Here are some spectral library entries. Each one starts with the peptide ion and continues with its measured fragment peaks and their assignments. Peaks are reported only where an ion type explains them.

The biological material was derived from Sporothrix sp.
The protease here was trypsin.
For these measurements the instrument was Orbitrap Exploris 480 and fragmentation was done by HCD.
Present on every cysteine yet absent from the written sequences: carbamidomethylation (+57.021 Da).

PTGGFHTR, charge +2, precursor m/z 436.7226
120.081 9 F immonium
158.092 2 y1-NH3
159.077 2 internal-TG
171.113 44 a2
175.119 22 y1
181.097 4 b2-H2O
199.108 13 b2
238.117 3 b3-H2O
239.114 3 internal-HT
276.166 7 y2
309.161 3 y5(2+)
337.672 7 y6(2+)
379.192 4 y7-H2O(2+)
388.196 9 y7(2+)
396.201 5 y3-NH3
399.176 3 internal-GGFH
413.226 9 y3
560.291 4 y4
617.315 9 y5
656.323 3 y6-H2O
657.312 7 y6-NH3
674.337 73 y6
757.374 8 y7-H2O
758.361 11 y7-NH3
775.384 100 y7
P(correct): 99%

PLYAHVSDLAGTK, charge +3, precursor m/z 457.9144
129.102 64 y1-H2O
130.087 35 y1-NH3
136.076 39 Y immonium
147.113 51 y1
183.149 100 a2
209.104 15 internal-AH
209.140 10 internal-HV-CO
211.144 36 b2
237.135 11 internal-HV
248.161 16 y2
249.160 20 internal-LY-CO
277.156 10 internal-LY
291.655 31 b5(2+)
305.182 27 y3
372.167 24 internal-YAH
374.212 13 b3
376.222 20 y4
442.220 17 b8(2+)
445.244 14 b4
464.249 40 y9(2+)
485.255 8 internal-LYAH
489.305 18 y5
499.771 19 y10(2+)
554.313 15 a5
581.298 16 y11(2+)
582.304 23 b5
604.334 19 y6
637.844 15 y12(2+)
673.352 8 y7-H2O
691.364 68 y7
790.433 37 y8
883.432 8 b8
927.497 10 y9
998.531 8 y10
P(correct): 99%

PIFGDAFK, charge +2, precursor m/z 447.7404
120.081 26 F immonium
129.102 16 y1-H2O
130.086 10 y1-NH3
147.113 16 y1
183.149 100 a2
205.096 3 internal-FG
211.145 18 b2
244.095 4 internal-GDA
276.172 3 y2-H2O
294.181 20 y2
320.124 18 internal-FGD
365.218 15 y3
391.161 16 internal-FGDA
480.245 5 y4
530.260 3 b5
537.269 15 y5
684.335 60 y6
797.417 20 y7
P(correct): 99%

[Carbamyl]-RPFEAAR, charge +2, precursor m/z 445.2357
120.081 7 F immonium
157.108 9 y1-H2O
158.092 15 y1-NH3
175.119 41 y1
200.114 23 b1
229.129 6 y2-NH3
317.192 16 y3
345.682 21 y6(2+)
374.172 5 internal-PFE
436.723 100 p-NH3(2+)
556.252 6 b4-NH3
573.279 7 b4
593.307 10 y5
627.293 6 b5-NH3
672.352 6 y6-H2O
687.354 6 a6
690.356 44 y6
698.324 4 b6-NH3
715.351 6 b6
P(correct): 85%

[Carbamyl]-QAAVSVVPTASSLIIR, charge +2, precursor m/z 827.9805
144.077 5 a1
172.072 26 b1
175.120 14 y1
226.082 4 b2-NH3
243.109 68 b2
297.120 8 b3-NH3
314.146 90 b3
329.182 3 internal-AAVS
413.215 30 b4
482.235 26 b5-H2O
500.247 7 b5
581.302 15 b6-H2O
957.574 100 y9
1056.643 53 y10
1155.713 13 y11
1242.744 48 y12
1341.817 13 y13
1483.885 4 y15
P(correct): 90%

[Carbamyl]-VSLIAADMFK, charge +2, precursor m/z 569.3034
120.081 100 F immonium
129.102 44 y1-H2O
130.087 20 y1-NH3
143.082 44 b1
147.113 37 y1
212.103 30 b2-H2O
230.114 43 b2
258.109 21 internal-AAD
294.182 22 y2
315.203 8 a3
325.190 35 b3-H2O
343.201 20 b3
389.149 9 internal-AADM
425.224 17 y3
540.252 13 y4
611.292 17 y5
682.324 59 y6
795.402 37 y7
908.483 9 y8
995.529 20 y9
P(correct): 85%